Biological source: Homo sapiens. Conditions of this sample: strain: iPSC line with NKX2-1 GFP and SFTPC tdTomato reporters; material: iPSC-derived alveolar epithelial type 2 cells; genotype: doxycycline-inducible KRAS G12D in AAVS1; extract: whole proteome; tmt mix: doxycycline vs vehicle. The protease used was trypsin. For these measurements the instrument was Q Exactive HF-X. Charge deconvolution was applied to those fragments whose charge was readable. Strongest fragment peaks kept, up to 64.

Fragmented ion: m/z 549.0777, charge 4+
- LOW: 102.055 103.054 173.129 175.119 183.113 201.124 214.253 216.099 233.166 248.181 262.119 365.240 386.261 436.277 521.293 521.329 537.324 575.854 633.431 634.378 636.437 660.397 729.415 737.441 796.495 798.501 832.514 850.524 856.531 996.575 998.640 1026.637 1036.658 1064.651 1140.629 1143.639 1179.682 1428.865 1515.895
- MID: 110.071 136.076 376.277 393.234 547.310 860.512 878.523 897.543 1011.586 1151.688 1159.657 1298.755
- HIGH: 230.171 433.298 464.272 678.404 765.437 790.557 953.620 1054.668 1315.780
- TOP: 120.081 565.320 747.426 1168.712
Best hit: [TMT6plex]-YATLSLFNTYK[TMT6plex]GK[TMT6plex] - 99%
Mods: a TMT 6/10/11-plex tag on the N-terminus, a TMT 6/10/11-plex tag on K11 and a TMT 6/10/11-plex tag on K13 | Calculated monoisotopic mass: 2192.2814 Da | Intensity explained: 86% | Observed mass: 2192.282 Da | Stretches of unproven order: none
Identified fragments: 120.081: imm. F | 136.076: imm. Y | 173.129: LS-CO internal | 183.113: LS-H2O internal | 201.124: LS internal | 216.099: NT internal | 230.171: tag ion | 262.119: FN internal | 365.240: a1 | 376.277: y1 | 393.234: b1 | 433.298: y2 | 436.277: a2 | 464.272: b2 | 521.329: YK[TMT6plex] internal | 537.324: a3 | 547.310: b3-H2O | 565.320: b3 | 575.854: y6-H2O++ | 660.397: b4-H2O | 678.404: b4 | 737.441: a5 | 747.426: b5-H2O | 765.437: b5 | 790.557: y3 | 850.524: a6 | 860.512: b6-H2O | 878.523: b6 | 953.620: y4 | 1036.658: y5-H2O | 1054.668: y5 | 1151.688: y6-NH3 | 1168.712: y6 | 1298.755: y7-NH3 | 1315.780: y7 | 1428.865: y8 | 1515.895: y9